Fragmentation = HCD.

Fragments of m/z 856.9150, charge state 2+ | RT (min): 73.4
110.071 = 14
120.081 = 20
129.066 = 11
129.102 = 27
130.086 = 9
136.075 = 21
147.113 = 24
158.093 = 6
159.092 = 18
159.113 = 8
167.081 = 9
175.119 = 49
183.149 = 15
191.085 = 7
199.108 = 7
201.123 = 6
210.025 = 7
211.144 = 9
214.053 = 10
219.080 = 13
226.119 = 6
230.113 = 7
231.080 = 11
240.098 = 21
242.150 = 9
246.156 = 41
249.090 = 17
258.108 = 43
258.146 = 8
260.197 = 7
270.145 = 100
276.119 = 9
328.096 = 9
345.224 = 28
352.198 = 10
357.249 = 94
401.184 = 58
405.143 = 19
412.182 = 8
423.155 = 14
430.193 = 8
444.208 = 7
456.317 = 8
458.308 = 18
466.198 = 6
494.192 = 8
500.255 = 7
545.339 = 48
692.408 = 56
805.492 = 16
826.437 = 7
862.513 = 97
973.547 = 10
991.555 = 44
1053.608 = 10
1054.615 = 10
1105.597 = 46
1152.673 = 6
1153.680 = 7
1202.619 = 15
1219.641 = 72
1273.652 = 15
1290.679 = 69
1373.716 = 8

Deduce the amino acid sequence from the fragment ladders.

The neutral mass of the precursor (m/z 856.9150, 2+) is 1711.815 Da.

Starting from water plus a proton (19.018), the y series reads from the C-terminus:
y1 175.119: +156.101 = R
y2 246.156: +71.037 = A
y3 345.224: +99.068 = V
y4 458.308: +113.084 = L/I
y5 545.339: +87.031 = S
y6 692.408: +147.069 = F
y7 805.492: +113.084 = L/I
y8 862.513: +57.021 = G
y9 991.555: +129.042 = E
y10 1105.597: +114.042 = N
y11 1219.641: +114.044 = N
y12 1290.679: +71.038 = A
Spacing between the final y ion and MH+: 422.14 = an unread stretch

b series, read from the N-terminus, starting from a proton (1.007):
b? 276.119: +275.112 = a gap that could be F + Q, or K + M(+15.99), or M(+15.99) + Q
b? 423.155: +147.036 = M(+15.99)
b? 494.192: +71.037 = A

Combined: [275.112 Da]M(+15.99)ANNEGLFSLVAR. These steps give only the mass of each gap. Mass does not tell L from I, so L stands for either.

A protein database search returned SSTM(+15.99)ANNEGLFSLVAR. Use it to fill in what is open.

275.112 Da is SST, whose residues add up to 275.112.
Total: 1711.820 Da calculated, 1711.815 Da from the precursor.

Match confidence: near certain
Fragment ions: {"120.081": "Imm-F", "158.093": "y1-NH3", "175.119": "y1", "191.085": "int(M(+15.99)A-CO)", "201.123": "int(SL)", "219.080": "int(M(+15.99)A)", "231.080": "int(TM(+15.99)-H2O)", "246.156": "y2", "249.090": "int(TM(+15.99))", "258.108": "b3-H2O", "276.119": "b3", "345.224": "y3", "405.143": "b4-H2O", "423.155": "b4", "430.193": "b5-CH4SO", "458.308": "y4", "466.198": "a5", "494.192": "b5", "545.339": "y5", "692.408": "y6", "805.492": "y7", "862.513": "y8", "973.547": "y9-H2O", "991.555": "y9", "1105.597": "y10", "1202.619": "y11-NH3", "1219.641": "y11", "1273.652": "y12-NH3", "1290.679": "y12", "1373.716": "y13-CH4SO"}